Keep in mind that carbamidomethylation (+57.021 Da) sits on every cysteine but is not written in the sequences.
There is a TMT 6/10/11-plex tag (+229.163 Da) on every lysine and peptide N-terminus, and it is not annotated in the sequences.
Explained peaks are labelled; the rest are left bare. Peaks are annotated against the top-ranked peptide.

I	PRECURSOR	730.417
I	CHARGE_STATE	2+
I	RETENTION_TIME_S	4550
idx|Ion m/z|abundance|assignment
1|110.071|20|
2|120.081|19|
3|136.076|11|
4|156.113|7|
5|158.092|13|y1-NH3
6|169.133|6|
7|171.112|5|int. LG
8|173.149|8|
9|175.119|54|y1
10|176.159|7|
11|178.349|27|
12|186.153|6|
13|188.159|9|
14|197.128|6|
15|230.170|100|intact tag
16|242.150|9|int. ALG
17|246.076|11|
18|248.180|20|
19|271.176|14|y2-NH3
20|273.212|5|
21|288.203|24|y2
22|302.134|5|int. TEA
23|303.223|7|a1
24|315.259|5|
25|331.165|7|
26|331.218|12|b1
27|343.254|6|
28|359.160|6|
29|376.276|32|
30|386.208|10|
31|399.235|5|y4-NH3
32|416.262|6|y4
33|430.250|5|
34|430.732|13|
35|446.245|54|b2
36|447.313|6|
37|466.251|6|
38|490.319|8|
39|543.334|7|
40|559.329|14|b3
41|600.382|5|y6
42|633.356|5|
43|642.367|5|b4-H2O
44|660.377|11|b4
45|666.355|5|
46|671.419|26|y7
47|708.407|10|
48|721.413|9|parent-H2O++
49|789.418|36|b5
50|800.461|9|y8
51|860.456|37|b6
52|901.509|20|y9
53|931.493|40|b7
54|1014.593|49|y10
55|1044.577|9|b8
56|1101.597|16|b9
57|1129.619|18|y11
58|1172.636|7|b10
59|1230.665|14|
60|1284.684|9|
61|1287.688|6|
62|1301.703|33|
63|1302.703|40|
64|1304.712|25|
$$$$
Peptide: TDITEAALGALR [near certain]
Modified residues: only the fixed ones
Molecular formula: C60[13C]4H111N16[15N]O21
Calculated monoisotopic mass: 1458.8245 Da
Backbone bonds with an ion: 11 of 11
Source protein: NADPH:adrenodoxin oxidoreductase, mitochondrial (Fdxr, Q61578)
Location: 208-219
Precursor neutral mass: 1458.819 Da

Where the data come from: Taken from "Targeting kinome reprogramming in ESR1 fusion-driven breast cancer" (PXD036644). Species in the dataset: Homo sapiens and Mus musculus. Recorded for this sample: material: patient-derived xenograft tumor; clinical group: ER-positive breast cancer; fraction: 05. The protease used was trypsin. Spectra were recorded on LTQ Orbitrap using HCD fragmentation.